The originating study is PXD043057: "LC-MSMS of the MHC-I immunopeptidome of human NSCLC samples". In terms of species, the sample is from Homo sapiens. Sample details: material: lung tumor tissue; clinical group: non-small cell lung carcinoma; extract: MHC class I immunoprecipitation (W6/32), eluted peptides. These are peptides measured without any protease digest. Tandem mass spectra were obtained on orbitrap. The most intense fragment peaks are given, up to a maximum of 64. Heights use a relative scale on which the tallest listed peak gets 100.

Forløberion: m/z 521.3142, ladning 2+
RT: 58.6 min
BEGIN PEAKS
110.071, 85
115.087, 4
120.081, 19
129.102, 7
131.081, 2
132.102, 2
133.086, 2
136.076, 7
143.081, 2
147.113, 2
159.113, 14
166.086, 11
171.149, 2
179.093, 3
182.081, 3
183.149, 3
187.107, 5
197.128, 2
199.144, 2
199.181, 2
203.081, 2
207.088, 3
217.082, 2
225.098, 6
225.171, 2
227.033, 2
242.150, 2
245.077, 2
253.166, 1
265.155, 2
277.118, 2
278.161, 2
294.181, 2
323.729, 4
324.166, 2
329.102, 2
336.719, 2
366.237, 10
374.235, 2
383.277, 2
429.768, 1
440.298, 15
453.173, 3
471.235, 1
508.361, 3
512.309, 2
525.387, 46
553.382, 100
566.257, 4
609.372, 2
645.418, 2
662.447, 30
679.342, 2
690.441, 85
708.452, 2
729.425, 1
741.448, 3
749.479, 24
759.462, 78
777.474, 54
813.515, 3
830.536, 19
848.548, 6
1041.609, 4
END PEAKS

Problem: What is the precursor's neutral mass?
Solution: M = (m/z − 1.00728) × 2 = 1040.614 Da.

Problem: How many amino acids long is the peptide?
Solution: Number of residues: 9.

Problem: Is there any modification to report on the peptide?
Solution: No modification to report.

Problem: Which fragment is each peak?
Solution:
mz,ion
166.086,y1
265.155,y2
383.277,b3
440.298,b4
553.382,b5
690.441,b6
777.474,b7
471.235,y4-H2O
253.166,b2-NH3
336.719,b6-H2O 2+
759.462,b7-H2O
429.768,b8-H2O 2+
525.387,a5
662.447,a6
749.479,a7
512.309,precursor-H2O 2+
159.113,internal SV-CO
187.107,internal SV
207.088,internal HS-H2O
225.098,internal HS
324.166,internal HSV
110.071,Imm-H
120.081,Imm-F

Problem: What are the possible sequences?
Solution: RLLGIHSVF
Est. probability: 0.99

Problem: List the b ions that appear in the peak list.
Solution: b3, b4, b5, b6 and b7.